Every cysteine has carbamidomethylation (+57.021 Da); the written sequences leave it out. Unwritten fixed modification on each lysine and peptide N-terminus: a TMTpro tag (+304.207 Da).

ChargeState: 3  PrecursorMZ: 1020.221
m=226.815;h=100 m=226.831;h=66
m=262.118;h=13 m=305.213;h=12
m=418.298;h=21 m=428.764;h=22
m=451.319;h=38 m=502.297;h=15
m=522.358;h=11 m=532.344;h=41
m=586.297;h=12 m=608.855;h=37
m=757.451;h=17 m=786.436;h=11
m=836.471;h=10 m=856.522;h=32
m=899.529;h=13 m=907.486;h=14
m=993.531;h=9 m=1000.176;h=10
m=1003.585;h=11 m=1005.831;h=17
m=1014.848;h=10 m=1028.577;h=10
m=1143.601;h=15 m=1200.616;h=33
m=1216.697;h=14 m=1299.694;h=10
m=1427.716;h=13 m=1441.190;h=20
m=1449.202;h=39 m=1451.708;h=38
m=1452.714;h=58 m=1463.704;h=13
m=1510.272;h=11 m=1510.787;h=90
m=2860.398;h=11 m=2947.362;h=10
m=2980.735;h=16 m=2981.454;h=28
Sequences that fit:
1. AGVPAGVFNVVTGSAGAVGN(deam)ELTSNPLVR 90%
PTMs: deamidation on N20
Molecular formula: C128[13C]7H221N35[15N]2O43
Share of listed intensity explained: 24%
Backbone bonds with an ion: 11 of 28
Order not fixed by the main ion series: A1-V3, P4-G6, N9-V10, V11-A17, T23-R29
Ions assigned: 532.344 b3; 1200.616 y11; 856.522 b7; 757.451 b6; 1143.601 y10; 1216.697 b10; 899.529 y8; 305.213 intact tag; 586.297 PAGVFN internal; 786.436 y7; 1003.585 b8; 1299.694 y12; 1028.577 y9

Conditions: Proteolytic enzyme: trypsin. Acquisition instrument: Orbitrap Fusion Lumos.